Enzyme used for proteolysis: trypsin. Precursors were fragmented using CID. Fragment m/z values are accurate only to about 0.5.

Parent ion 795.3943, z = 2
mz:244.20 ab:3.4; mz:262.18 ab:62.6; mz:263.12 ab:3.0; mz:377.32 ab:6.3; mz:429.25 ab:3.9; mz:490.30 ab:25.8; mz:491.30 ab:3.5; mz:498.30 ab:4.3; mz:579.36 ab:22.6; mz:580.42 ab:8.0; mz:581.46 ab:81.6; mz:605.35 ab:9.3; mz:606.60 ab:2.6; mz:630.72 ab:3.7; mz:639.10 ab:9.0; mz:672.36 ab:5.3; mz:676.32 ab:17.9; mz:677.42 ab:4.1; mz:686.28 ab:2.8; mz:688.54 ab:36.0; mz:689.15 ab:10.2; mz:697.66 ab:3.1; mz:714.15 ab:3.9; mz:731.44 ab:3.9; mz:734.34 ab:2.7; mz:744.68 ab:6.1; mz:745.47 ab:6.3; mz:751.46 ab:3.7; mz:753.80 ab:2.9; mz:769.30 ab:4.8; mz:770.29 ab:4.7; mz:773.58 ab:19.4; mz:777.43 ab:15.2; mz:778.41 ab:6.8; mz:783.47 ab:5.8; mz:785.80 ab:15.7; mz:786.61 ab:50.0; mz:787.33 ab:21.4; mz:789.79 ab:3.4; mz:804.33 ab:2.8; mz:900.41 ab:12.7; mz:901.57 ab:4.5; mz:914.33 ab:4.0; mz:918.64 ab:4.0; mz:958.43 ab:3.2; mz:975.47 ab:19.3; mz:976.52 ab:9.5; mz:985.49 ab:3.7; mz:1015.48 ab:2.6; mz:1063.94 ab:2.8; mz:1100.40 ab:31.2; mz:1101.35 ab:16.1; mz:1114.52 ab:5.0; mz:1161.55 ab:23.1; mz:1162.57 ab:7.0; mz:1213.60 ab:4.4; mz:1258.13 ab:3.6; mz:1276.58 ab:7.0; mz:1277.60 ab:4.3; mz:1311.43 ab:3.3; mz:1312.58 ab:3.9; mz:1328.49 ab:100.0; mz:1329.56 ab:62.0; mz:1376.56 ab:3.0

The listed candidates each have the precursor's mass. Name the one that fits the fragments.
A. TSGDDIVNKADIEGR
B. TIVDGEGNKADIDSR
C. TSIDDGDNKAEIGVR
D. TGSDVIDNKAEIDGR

The peptide is TIVDGEGNKADIDSR (B). Count the b and y ions that match: 4 for A, 22 for B, 2 for C and 3 for D.

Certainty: secure
Interpreted peaks: y2-H2O (244.20) | y2 (262.18) | y3 (377.32) | b4 (429.25) | y4 (490.30) | y4 M+1 (491.30) | y11++ (581.46) | y5 (605.35) | y12++ (639.10) | b7 (672.36) | y6 (676.32) | y6 M+1 (677.42) | y13++ (688.54) | b8-NH3 (769.30) | p-H2O++ (786.61) | y7 (804.33) | y8-H2O (900.41) | y8-H2O M+1 (901.57) | b9 (914.33) | y9-NH3 (958.43) | y9 (975.47) | y9 M+1 (976.52) | b10 (985.49) | b11 (1100.40) | b11 M+1 (1101.35) | y11 (1161.55) | y11 M+1 (1162.57) | b12 (1213.60) | y12 (1276.58) | y12 M+1 (1277.60) | b13 (1328.49) | b13 M+1 (1329.56)